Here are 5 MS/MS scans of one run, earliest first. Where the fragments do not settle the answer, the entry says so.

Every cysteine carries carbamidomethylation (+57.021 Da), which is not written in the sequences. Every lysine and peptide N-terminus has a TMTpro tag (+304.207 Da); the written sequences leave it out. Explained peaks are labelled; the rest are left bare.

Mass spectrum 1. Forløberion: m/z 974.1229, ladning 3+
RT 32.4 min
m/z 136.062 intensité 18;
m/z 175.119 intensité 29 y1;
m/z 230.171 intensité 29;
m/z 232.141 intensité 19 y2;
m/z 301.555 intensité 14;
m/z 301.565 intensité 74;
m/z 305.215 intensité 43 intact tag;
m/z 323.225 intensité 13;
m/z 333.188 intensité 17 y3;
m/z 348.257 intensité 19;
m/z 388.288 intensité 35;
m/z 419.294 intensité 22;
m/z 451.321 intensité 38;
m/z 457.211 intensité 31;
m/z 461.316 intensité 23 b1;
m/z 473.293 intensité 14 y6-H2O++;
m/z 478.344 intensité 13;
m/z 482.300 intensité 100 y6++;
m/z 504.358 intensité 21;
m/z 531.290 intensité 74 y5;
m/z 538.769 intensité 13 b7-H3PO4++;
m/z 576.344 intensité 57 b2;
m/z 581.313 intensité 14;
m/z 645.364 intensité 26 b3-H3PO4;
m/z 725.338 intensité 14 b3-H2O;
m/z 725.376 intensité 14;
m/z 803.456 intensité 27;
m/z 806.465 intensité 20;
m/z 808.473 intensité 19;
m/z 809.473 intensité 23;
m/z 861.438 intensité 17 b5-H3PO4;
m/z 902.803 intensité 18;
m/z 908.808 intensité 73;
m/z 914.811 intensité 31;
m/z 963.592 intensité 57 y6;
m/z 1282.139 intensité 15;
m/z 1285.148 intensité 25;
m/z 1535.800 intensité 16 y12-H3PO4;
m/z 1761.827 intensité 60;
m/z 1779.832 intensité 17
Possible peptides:
1. RDS[+79.9663]SESQLASTES[+79.9663]DKPTTGR	0.20
2. RDS[+79.9663]SESQLAS[+79.9663]TESDKPTTGR	0.20
3. RDS[+79.9663]SESQLAST[+79.9663]ESDKPTTGR	0.20
4. RDSS[+79.9663]ESQLASTES[+79.9663]DKPTTGR	0.10

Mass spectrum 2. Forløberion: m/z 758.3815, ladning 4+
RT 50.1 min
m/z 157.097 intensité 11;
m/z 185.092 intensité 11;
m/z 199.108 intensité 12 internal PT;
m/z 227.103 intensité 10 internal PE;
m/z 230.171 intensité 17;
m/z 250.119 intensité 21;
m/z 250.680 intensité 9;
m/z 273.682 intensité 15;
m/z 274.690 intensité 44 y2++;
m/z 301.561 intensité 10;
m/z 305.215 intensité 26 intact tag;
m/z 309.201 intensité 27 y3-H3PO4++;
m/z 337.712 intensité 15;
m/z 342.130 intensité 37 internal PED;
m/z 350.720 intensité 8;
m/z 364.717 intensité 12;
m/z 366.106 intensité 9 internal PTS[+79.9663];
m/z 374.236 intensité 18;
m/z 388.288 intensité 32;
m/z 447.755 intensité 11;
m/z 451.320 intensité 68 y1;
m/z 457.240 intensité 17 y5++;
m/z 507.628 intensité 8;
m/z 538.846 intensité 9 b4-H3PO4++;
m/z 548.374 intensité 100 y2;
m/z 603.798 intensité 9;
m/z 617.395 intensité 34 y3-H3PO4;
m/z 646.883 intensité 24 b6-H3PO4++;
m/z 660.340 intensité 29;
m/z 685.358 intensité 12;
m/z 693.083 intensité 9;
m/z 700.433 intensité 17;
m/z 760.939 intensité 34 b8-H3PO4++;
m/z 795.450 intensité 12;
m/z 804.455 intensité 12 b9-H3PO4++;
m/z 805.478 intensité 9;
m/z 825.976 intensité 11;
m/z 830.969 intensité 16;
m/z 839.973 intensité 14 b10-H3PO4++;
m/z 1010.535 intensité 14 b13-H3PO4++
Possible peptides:
1. RKNS[+79.9663]TDLDSAPEDPTS[+79.9663]PK	0.90
2. RKNST[+79.9663]DLDSAPEDPTS[+79.9663]PK	0.05

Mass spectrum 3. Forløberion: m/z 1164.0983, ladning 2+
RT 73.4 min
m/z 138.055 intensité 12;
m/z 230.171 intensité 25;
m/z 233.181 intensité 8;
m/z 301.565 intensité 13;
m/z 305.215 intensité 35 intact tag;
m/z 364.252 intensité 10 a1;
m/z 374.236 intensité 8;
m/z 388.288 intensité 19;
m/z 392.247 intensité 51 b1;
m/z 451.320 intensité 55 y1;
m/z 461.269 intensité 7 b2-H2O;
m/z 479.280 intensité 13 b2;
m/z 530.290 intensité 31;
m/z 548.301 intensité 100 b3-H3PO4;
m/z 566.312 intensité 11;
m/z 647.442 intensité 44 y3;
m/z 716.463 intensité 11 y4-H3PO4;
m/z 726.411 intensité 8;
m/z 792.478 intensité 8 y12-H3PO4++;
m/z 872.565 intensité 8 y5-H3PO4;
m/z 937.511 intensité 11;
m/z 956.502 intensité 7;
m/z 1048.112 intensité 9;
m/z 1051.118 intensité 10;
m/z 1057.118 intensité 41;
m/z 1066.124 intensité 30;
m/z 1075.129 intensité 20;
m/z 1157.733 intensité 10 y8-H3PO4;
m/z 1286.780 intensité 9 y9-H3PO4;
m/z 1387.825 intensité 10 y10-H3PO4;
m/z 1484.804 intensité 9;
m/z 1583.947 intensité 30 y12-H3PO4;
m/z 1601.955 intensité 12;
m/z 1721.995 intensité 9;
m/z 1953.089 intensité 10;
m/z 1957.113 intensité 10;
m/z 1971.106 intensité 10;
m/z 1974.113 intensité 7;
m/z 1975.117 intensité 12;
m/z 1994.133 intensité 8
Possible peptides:
1. SSS[+79.9663]PVTELTARS[+79.9663]PVK	0.98

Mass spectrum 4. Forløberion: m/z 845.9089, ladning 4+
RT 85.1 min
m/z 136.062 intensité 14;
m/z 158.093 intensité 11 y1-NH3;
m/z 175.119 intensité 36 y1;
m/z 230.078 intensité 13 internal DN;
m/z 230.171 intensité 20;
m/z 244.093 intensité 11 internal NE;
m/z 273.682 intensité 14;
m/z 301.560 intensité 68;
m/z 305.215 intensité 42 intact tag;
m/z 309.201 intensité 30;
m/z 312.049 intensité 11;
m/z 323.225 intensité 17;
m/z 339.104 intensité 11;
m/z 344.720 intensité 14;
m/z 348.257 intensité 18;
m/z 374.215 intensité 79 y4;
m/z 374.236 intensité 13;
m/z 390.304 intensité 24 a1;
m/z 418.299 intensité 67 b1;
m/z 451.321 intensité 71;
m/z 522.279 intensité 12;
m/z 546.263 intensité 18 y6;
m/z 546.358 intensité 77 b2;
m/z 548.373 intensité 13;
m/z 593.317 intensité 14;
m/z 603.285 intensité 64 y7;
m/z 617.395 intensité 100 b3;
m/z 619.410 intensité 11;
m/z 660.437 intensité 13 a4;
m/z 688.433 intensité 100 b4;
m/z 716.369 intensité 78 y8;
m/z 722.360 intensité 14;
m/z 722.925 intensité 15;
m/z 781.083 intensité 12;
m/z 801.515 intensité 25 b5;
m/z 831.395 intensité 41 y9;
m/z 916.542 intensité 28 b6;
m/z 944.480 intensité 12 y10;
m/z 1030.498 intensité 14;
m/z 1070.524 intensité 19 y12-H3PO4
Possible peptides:
1. LQAALDNEAGGRPAM[+15.9949]EPGNGS[+79.9663]LDLGGDAAGR	0.90

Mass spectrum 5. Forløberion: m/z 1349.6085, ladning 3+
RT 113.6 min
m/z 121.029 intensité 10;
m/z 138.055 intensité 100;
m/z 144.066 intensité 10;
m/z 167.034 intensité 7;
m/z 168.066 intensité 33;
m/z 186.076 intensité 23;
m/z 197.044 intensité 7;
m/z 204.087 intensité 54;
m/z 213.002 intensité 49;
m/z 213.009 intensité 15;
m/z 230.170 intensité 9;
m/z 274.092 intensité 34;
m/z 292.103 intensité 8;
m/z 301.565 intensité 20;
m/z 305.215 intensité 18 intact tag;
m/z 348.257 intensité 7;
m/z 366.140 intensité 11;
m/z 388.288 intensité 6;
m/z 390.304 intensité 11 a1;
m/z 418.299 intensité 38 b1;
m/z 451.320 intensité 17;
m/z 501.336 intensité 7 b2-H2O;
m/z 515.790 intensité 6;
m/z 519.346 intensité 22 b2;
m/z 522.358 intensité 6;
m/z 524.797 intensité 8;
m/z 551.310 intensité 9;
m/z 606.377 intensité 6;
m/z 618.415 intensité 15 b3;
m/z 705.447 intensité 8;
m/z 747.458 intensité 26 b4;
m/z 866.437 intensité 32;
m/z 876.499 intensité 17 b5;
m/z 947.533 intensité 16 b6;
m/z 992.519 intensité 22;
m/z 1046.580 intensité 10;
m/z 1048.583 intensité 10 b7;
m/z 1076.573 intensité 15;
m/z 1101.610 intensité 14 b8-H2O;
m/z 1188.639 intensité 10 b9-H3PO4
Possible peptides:
1. LTVEEATAS[+79.9663]VSEGGGLQGISM[+15.9949]KDSDEEDEEDD	0.35
2. LTVEEATASVSEGGGLQGISM[+15.9949]KDS[+79.9663]DEEDEEDD	0.15
3. LTVEEATASVSEGGGLQGIS[+79.9663]M[+15.9949]KDSDEEDEEDD	0.15
4. LTVEEATASVS[+79.9663]EGGGLQGISM[+15.9949]KDSDEEDEEDD	0.15

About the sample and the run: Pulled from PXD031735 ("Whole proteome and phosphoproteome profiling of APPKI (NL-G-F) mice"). Species: Mus musculus. Conditions of this sample: material: brain. Digested with trypsin. MS2 spectra: HCD, acquired on Q Exactive HF.